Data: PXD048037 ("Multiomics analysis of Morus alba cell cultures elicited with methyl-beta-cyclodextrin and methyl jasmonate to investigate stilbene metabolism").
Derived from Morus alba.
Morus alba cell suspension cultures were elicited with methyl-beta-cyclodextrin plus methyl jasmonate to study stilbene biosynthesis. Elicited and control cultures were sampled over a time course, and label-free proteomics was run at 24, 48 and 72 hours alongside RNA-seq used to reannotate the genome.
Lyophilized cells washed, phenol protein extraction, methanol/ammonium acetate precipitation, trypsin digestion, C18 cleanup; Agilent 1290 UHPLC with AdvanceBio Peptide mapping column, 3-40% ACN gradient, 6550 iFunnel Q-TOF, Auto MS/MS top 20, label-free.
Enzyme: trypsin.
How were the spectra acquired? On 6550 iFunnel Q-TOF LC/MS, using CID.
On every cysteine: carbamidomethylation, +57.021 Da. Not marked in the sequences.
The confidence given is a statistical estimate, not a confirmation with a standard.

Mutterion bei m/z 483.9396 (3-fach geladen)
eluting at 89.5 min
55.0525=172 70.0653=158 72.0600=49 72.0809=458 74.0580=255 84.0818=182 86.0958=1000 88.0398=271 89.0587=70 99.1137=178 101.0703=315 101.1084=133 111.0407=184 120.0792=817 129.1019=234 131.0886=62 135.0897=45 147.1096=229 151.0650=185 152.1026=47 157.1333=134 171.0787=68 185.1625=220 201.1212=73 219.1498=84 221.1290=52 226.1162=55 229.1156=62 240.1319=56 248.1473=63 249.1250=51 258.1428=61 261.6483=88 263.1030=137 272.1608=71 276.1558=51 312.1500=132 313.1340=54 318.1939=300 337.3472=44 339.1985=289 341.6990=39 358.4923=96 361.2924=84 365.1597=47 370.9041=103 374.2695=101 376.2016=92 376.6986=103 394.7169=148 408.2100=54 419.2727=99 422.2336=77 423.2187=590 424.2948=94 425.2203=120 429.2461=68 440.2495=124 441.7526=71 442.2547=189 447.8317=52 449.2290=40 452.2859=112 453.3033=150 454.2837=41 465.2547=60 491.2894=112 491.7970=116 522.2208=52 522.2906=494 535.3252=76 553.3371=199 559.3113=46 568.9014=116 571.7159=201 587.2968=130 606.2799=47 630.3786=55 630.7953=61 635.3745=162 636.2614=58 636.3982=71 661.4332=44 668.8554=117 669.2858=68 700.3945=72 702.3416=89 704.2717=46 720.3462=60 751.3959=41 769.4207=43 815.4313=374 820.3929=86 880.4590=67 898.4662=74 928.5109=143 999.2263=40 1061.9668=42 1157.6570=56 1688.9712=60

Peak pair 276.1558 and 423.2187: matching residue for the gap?
Delta = 147.0629; match: phenylalanine (F) (residue mass 147.0684).

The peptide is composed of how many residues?
A total of 12 residues.

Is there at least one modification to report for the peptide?
The answer is no.

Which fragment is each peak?
86.0958	Imm-L/I
120.0792	Imm-F
423.2187	y3
522.2906	y4
72.0809	Imm-V
815.4313	b7
101.0703	Imm-Q
318.1939	y5²⁺
339.1985	b3
88.0398	Imm-D
129.1019	y1-H2O
553.3371	b5
84.0818	Imm-K-NH3
635.3745	y5
70.0653	Imm-P
928.5109	b8
263.1030	internal-FD
101.1084	Imm-K
440.2495	internal-PQLT
668.8554	y11²⁺
452.2859	b4
702.3416	internal-PQLTFD
261.6483	y4²⁺
535.3252	b5-H2O
201.1212	internal-DL-CO
700.3945	b6
880.4590	y7-NH3
229.1156	internal-DL
258.1428	y2-H2O
226.1162	internal-PQ
221.1290	internal-TF-CO
249.1250	internal-TF
276.1558	y2

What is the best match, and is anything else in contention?
IPQLTFDLVFEK - 99%